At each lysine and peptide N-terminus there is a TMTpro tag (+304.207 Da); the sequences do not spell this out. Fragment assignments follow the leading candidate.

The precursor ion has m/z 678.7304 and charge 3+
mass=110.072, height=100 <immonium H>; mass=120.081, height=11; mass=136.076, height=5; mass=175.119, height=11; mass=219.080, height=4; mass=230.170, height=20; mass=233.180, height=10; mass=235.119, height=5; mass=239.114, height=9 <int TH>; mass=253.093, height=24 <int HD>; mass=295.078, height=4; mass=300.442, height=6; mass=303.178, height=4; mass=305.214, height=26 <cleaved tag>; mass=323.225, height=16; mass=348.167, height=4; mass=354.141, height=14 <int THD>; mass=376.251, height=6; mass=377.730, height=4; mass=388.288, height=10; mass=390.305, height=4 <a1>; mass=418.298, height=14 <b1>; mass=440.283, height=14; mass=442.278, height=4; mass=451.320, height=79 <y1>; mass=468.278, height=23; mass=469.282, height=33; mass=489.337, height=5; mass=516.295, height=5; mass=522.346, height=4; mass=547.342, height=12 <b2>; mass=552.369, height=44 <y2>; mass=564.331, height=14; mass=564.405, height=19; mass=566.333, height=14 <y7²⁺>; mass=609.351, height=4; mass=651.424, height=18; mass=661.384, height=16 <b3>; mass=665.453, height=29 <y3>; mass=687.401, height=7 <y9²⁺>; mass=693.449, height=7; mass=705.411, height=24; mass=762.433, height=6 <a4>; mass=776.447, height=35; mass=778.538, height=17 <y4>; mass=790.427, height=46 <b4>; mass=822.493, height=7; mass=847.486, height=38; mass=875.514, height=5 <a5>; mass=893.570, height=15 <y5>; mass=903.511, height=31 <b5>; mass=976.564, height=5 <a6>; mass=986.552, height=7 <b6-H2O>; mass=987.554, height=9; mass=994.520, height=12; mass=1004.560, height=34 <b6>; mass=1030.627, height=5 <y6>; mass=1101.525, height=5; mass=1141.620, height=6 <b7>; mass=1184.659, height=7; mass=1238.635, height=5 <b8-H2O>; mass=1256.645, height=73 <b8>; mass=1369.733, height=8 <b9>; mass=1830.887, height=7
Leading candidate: LENELTHDIITK (secure)
PTMs: only the fixed ones
Chemical formula: C78[13C]14H154N18[15N]4O28
Calculated monoisotopic mass: 2033.1654 Da
Bonds covered: 11 of 11
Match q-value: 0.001
Protein match: Alpha-1-antitrypsin (SERPINA1, P01009)
Specificity: one end was not made by the enzyme
Residues whose order the peaks leave open: none

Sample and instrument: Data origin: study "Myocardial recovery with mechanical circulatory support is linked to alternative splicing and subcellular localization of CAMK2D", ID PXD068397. The sample was obtained from Homo sapiens. Protease used: trypsin. The instrument used was Q Exactive HF-X. Peaks come from MaxQuant's processed lists, in which most multiply charged fragments are given as 1+.